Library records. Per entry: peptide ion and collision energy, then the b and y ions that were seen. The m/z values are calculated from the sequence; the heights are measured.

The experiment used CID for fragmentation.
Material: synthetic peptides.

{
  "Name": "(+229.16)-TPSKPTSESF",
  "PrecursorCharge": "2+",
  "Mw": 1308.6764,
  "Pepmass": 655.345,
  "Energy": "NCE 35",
  "peakList": [[253.118, 10, "y2"], [331.218, 38, "b1"], [370.729, 4, "b5++"], [382.161, 2, "y3"], [398.198, 4, "y7++"], [421.253, 12, "b6++"], [428.271, 8, "b2"], [441.714, 6, "y8++"], [464.769, 17, "b7++"], [469.193, 8, "y4"], [490.240, 48, "y9++"], [515.303, 38, "b3"], [529.290, 56, "b8++"], [570.241, 6, "y5"], [572.806, 100, "b9++"], [643.398, 85, "b4"], [667.293, 38, "y6"], [740.450, 4, "b5"], [795.388, 4, "y7"], [841.498, 25, "b6"], [882.420, 2, "y8"], [928.530, 8, "b7"], [979.473, 25, "y9"], [1057.573, 6, "b8"], [1144.605, 2, "b9"]]
}

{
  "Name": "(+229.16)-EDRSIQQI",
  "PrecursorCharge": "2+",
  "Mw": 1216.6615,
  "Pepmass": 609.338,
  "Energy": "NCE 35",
  "peakList": [[260.160, 8, "y2"], [359.213, 23, "b1"], [388.219, 4, "y3"], [415.732, 8, "b5++"], [474.240, 62, "b2"], [479.761, 50, "b6++"], [501.303, 12, "y4"], [543.791, 100, "b7++"], [588.335, 42, "y5"], [630.341, 8, "b3"], [717.373, 8, "b4"], [744.436, 58, "y6"], [830.457, 12, "b5"], [859.463, 23, "y7"], [958.516, 15, "b6"]]
}

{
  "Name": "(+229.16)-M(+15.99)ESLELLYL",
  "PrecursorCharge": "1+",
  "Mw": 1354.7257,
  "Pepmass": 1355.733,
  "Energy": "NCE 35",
  "peakList": [[506.248, 2, "b2"], [593.280, 2, "b3"], [706.364, 5, "b4"], [835.407, 23, "b5"], [948.491, 48, "b6"], [1061.575, 100, "b7"], [1224.638, 75, "b8"]]
}